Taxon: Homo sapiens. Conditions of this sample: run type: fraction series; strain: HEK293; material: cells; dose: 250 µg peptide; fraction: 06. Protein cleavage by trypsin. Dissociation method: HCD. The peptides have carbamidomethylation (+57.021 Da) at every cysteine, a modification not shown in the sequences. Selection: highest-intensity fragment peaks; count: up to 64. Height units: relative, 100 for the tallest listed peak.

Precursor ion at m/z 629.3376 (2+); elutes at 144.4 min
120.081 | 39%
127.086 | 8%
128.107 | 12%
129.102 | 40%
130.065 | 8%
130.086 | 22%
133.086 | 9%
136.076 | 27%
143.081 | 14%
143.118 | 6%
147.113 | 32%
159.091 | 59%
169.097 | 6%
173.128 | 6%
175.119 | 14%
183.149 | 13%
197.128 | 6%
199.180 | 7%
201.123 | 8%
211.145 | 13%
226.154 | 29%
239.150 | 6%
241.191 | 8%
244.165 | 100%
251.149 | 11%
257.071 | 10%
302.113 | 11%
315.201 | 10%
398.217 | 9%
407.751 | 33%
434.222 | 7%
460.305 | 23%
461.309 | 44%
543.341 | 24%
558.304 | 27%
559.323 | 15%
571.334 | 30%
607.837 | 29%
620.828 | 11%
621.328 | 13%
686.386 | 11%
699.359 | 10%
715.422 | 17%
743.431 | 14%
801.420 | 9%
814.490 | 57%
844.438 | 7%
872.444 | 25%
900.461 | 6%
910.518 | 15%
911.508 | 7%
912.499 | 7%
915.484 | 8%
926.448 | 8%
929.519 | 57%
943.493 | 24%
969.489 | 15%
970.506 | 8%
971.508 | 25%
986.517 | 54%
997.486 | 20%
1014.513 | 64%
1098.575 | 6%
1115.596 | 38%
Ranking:
1) [+43.0058]-VWDVRPFAPK: very high
Molecular formula: C60H88N16O14
Calculated mass: 1256.6666 Da
Precursor error: -4.7 ppm
Intensity explained: 61%
Bond coverage: 8 of 9
Organism: Homo sapiens
Peak assignments: 147.113: y1, 244.165: y2, 315.201: y3, 559.323: y5, 715.422: y6, 814.490: y7, 407.751: y7++, 929.519: y8, 1115.596: y9, 558.304: y9++, 143.081: b1, 699.359: b5, 1014.513: b8, 129.102: y1-H2O, 130.086: y1-NH3, 226.154: y2-H2O, 911.508: y8-H2O, 912.499: y8-NH3, 1098.575: y9-NH3, 926.448: b7-NH3, 997.486: b8-NH3, 986.517: a8, 620.828: parent-NH3++, 169.097: internal AP, 302.113: internal WD, 120.081: imm F, 159.091: imm W, 621.328: parent-NH3++ isotope